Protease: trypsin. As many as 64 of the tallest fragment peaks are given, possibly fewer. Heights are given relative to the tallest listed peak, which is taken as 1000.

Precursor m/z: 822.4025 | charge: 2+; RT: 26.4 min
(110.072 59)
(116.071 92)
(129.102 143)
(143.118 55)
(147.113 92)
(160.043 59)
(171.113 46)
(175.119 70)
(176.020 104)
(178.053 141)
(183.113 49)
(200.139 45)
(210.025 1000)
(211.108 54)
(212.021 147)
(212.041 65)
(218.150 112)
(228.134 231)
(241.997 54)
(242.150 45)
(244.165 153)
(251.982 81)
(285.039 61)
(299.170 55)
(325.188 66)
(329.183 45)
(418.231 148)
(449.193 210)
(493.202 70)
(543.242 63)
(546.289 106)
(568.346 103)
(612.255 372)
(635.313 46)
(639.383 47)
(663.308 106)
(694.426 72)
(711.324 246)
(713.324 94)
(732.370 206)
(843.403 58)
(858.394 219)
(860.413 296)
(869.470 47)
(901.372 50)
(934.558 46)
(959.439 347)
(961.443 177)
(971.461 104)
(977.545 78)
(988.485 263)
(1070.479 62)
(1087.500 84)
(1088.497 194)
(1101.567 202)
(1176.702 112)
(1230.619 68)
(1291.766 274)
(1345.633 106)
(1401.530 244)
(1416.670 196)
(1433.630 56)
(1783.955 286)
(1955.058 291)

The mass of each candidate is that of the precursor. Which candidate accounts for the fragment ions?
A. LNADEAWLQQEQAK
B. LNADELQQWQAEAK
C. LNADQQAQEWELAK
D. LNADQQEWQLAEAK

Result: B, LNADELQQWQAEAK. Match counts for b and y ions: 9 for A, 13 for B, 7 for C and 8 for D.

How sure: 99%
Peak labels: 129.10 [y1-H2O], 147.11 [y1], 200.14 [a2], 211.11 [b2-NH3], 218.15 [y2], 228.13 [b2], 299.17 [b3], 329.18 [y3-H2O], 418.23 [y4], 543.24 [b5], 546.29 [y5], 732.37 [y6], 843.40 [y7-NH3], 971.46 [y8-NH3], 988.49 [y8], 1101.57 [y9], 1230.62 [y10], 1345.63 [y11], 1416.67 [y12]